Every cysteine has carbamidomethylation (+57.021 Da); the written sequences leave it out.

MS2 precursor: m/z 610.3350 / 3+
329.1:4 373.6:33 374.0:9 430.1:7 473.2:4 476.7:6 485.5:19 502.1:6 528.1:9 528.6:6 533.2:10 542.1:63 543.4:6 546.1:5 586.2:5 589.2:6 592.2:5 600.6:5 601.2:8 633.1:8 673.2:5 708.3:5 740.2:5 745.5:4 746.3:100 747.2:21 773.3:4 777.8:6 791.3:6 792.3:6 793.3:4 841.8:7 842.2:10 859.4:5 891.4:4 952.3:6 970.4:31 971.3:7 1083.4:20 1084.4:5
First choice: GGYHIVITEIPFQVQK
Reliability: almost certain
Other contenders: none found
PTMs: none; Monoisotopic mass: 1827.9883 Da; Precursor mass error: -2.8 ppm; Matched intensity: 76%; Bonds covered: 8 of 15; From protein: DNA topoisomerase 4 subunit A (parC, A0A7Y2R269); Precursor neutral mass: 1827.983 Da
Matched peaks: 746.3 -> y6 | 542.1 -> b10^2+ | 373.6 -> y6^2+ | 970.4 -> b9 | 747.2 -> y6 13C | 1083.4 -> b10 | 485.5 -> b9^2+ or y8-H2O^2+ | 533.2 -> b10-H2O^2+ | 528.1 -> b5 | 374.0 -> y3 | 841.8 -> b15^2+ | 430.1 -> y7^2+ | 971.3 -> b9 13C | 777.8 -> b14^2+ | 502.1 -> y4 | 476.7 -> b9-H2O^2+ | 740.2 -> b7 | 1084.4 -> b10 13C | 859.4 -> y7

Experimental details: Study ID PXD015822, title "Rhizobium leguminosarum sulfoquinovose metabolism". Sample source (organism): Rhizobium cf. leguminosarum. Sample details: material: whole cell lysate; treatment: sulfoquinovose. For digestion, trypsin was used. Spectra from LTQ Orbitrap Elite, fragmentation method CID. Fragments were measured at unit resolution, so match them within 0.5 m/z.